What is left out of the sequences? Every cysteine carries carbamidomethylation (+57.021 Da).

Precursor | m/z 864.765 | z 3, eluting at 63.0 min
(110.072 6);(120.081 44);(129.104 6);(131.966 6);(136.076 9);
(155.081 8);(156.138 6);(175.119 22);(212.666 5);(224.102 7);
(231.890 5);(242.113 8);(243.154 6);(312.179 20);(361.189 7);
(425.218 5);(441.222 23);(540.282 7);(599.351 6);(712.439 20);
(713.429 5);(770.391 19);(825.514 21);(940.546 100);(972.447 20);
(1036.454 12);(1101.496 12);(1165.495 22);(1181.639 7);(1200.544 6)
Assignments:
- y1 +R, 175.119
- y2 +H, 312.179
- y3 +E, 441.222
- y4 +V, 540.282
- y8, 1036.454
- y9 +E, 1165.495
- b5, 599.351
- b6 +L, 712.439
- b7 +L, 825.514
- b8 +D, 940.546
- b11 +PGS, 1181.639
- y6-CH4SO, 770.391
- y9-CH4SO, 1101.496
- internal-PG, 155.081
- internal-PGS-H2O, 224.102
- internal-PGS, 242.113
- imm(H), 110.072
- imm(F), 120.081
Rank 1: ERISLLLDPGSFVESDM(+15.99)FVEHR (high)
Elemental formula: C114H178N30O37S; Calculated monoisotopic mass: 2591.2690 Da; Bond coverage: 11 of 21; From protein: Propionyl-CoA carboxylase beta chain, mitochondrial (PCCB, P05166); Protein positions: 68-89; Order taken from the database: E1-L5, P9-S11, F12-V13, S15-F18

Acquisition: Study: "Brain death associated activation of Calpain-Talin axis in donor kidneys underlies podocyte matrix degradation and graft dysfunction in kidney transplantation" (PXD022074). Taxonomy: Homo sapiens. The sample: run type: fraction series; material: kidney cortex biopsy, pooled; fraction: gel slice 12. Proteins were subjected to digestion with trypsin. Instrument | Q Exactive HF.